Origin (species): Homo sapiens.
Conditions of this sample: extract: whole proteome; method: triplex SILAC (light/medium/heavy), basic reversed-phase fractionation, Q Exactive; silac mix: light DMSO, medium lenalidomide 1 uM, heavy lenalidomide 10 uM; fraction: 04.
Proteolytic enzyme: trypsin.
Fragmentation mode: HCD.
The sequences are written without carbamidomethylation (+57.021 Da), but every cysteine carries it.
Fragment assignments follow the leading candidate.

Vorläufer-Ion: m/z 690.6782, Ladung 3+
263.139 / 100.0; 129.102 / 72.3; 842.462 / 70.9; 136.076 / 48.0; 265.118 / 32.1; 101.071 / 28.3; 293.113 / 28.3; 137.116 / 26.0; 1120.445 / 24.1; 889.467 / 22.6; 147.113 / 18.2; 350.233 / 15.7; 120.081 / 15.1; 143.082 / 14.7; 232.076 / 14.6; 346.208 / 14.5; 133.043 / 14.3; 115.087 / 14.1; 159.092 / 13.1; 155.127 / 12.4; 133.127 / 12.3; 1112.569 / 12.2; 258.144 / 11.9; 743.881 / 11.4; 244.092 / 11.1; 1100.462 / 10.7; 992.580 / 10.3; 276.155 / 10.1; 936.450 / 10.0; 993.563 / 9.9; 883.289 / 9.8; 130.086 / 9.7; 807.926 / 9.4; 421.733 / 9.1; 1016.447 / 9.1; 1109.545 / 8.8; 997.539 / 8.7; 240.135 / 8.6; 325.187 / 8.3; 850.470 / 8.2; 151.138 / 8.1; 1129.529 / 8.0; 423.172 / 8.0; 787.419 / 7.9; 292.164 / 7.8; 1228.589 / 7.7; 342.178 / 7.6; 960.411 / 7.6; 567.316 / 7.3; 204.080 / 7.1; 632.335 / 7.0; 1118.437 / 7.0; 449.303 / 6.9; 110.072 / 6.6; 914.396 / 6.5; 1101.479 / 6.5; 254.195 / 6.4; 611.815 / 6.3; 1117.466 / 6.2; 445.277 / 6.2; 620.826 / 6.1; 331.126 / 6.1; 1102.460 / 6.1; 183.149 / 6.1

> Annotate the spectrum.
y1 +K (147.11), y2 +E (276.16), y5 +NLE (632.34), y7 +PL (842.46), y7^2 (421.73), y12^2 (743.88), y13^2 +K (807.93), y14^2 +Y (889.47), b2 +YE (293.11), b7 (914.40), b8 +W (1100.46), y1-H2O (129.10), y1-NH3 (130.09), y2-H2O (258.14), a2 (265.12), PLN internal (325.19), SDQ internal (331.13), PLNLE internal (567.32), Imm-Q (101.07), Imm-Y (136.08), Imm-W (159.09)

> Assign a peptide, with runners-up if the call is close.
YEYKSDQWKPLNLEEK
Confidence: almost certain

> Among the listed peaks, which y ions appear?
y1, y2, y5, y7, y12, y13 and y14.

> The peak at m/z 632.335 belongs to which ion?
The signal at m/z 632.335 corresponds to y5, namely the last 5 residues (NLEEK), charge 1+.